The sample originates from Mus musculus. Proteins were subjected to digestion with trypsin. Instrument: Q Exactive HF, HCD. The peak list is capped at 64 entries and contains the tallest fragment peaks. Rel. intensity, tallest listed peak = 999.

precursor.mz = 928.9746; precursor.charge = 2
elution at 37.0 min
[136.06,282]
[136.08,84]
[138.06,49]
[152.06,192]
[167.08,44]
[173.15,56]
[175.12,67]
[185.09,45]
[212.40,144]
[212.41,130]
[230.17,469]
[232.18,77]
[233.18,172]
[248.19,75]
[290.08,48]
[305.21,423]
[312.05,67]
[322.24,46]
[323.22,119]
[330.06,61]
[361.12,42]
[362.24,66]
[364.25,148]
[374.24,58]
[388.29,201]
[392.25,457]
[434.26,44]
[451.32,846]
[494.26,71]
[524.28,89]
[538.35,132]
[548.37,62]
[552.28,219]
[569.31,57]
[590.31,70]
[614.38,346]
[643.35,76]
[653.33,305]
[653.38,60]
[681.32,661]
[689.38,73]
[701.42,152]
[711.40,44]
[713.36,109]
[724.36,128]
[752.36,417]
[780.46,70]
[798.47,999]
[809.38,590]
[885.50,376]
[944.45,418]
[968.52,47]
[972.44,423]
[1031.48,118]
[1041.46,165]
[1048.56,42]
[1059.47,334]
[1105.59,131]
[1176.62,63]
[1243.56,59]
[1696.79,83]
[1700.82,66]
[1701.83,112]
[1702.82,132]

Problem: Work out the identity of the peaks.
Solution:
y1 451.32
y2 614.38
y3 701.42
y4 798.47
y5 885.50
y6 1048.56
y7 1105.59
y8 1176.62
b1 392.25
b2 552.28
b3 681.32
b4 752.36
b5 809.38
b6 972.44
b7 1059.47
b9 1243.56
y4-H2O 780.46
b7-H2O 1041.46
a1 364.25
a2 524.28
a4 724.36
a6 944.45
a7 1031.48
internal SP-H2O 167.08
internal SP 185.09
internal C(cam)E 290.08
internal C(cam)EA 361.12
imm Y 136.08
intact tag 305.21

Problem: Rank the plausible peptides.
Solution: (tmtpro)-SC(cam)EAGYSPSYK(tmtpro) (confidence 99%)

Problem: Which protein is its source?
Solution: Cathepsin B (Ctsb, P10605), residues 210 to 220.

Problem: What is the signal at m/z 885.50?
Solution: The peak at m/z 885.50 is y5: the last 5 residues (SPSYK), charge 1+.

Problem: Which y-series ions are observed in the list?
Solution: y1, y2, y3, y4, y5, y6, y7 and y8.